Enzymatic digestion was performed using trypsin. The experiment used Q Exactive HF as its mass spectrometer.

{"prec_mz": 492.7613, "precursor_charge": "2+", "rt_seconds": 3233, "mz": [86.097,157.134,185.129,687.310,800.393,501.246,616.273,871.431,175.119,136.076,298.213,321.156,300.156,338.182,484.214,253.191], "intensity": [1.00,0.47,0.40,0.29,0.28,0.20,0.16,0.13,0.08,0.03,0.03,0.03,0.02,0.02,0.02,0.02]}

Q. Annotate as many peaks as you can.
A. 175.119 y1; 338.182 y2; 501.246 y3; 616.273 y4; 687.310 y5; 800.393 y6; 871.431 y7; 185.129 b2; 298.213 b3; 321.156 y2-NH3; 484.214 y3-NH3; 157.134 a2; 300.156 internal-LAD; 86.097 immonium L/I; 136.076 immonium Y

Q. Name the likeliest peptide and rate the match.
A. LALADYYR (confidence 99%)

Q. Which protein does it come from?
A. Glucosamine-6-phosphate deaminase (nagB, A0ACD4B915, Microbacterium maritypicum), residues 240 to 247.

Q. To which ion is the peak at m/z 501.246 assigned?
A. m/z 501.246, ion y3, the last 3 residues (YYR), charge 1+.

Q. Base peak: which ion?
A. At m/z 86.097 the ion is immonium L/I, which denotes the immonium ion of leucine or isoleucine.

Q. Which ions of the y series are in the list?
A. y1, y2, y3, y4, y5, y6 and y7.